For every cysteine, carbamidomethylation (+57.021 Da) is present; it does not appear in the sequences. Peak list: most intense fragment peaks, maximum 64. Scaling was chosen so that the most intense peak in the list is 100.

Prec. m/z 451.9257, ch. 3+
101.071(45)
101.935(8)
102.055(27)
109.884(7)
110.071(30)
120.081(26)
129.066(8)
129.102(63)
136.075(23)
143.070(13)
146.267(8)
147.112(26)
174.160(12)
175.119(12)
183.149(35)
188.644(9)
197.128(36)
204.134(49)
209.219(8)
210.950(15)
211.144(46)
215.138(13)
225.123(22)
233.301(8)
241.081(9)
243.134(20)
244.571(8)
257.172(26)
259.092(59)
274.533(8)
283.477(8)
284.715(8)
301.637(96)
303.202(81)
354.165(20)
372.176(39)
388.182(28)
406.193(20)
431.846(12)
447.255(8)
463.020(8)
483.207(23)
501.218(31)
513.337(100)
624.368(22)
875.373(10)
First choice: ELEEIVQPIVGK
Match confidence: confident, 99%
Runners-up: none in contention
Modified residues: none | Error: +0.1 ppm | Share of listed intensity explained: 63% | Bonds covered: 7 of 11 | Order not shown by the fragments: E1-L2, I5-Q7, P8-I9
Identified fragments:
513.34	y5
303.20	y3
129.10	y1-H2O
259.09	internal-EE
204.13	y2
211.14	internal-PI
101.07	immonium Q
372.18	b3
183.15	internal-PI-CO
501.22	b4
102.06	a1
257.17	y5^2+
147.11	y1
483.21	b4-H2O
624.37	y6-NH3
225.12	b2-H2O
243.13	b2
354.17	b3-H2O
215.14	a2
241.08	internal-EE-H2O

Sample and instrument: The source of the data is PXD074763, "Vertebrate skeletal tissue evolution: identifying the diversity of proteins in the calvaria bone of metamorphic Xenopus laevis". The specimen is from Xenopus laevis. The study characterises the protein composition of calvaria (frontoparietal) bone from metamorphic Xenopus laevis tadpoles, to compare variation between sister proteins produced by gene duplication. Bone matrix proteins were extracted sequentially with guanidine (E1) and then EDTA (E2) and analysed by shotgun proteomics. Enzyme: trypsin. The experiment used Q Exactive HF-X as its mass spectrometer. Fragments with a clear isotope pattern were recalculated as singly charged ions.